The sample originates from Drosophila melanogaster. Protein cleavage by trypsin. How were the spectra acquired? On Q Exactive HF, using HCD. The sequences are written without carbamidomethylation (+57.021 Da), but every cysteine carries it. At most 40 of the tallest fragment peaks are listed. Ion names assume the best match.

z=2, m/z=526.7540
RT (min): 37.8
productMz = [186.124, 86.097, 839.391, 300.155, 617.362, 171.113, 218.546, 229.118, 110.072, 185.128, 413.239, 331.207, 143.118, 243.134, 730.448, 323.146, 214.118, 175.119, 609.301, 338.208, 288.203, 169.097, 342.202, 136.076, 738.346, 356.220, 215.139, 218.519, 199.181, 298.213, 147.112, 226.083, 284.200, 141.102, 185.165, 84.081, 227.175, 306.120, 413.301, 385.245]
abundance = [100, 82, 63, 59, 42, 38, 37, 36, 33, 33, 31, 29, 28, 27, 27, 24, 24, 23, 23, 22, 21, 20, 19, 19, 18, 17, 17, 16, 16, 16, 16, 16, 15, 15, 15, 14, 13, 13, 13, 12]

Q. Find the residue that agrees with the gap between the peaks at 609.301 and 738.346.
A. The gap equals 129.045 and corresponds to glutamate (E), which has a residue mass of 129.043.

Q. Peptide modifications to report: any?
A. No modification to report.

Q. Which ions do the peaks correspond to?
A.
- 175.119: y1 +R
- 331.207: y3 +VG
- 609.301: y5 +YD
- 738.346: y6 +E
- 839.391: y7 +T
- 214.118: b2 +NV
- 186.124: a2
- 136.076: imm Y

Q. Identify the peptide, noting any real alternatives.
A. NVTEYDVGR
Estimated confidence: confident
Other possibilities: nothing close

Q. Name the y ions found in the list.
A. y1, y3, y5, y6 and y7.

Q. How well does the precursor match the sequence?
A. 0.0 ppm, based on a calculated m/z of 526.7540.

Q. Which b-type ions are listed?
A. b2.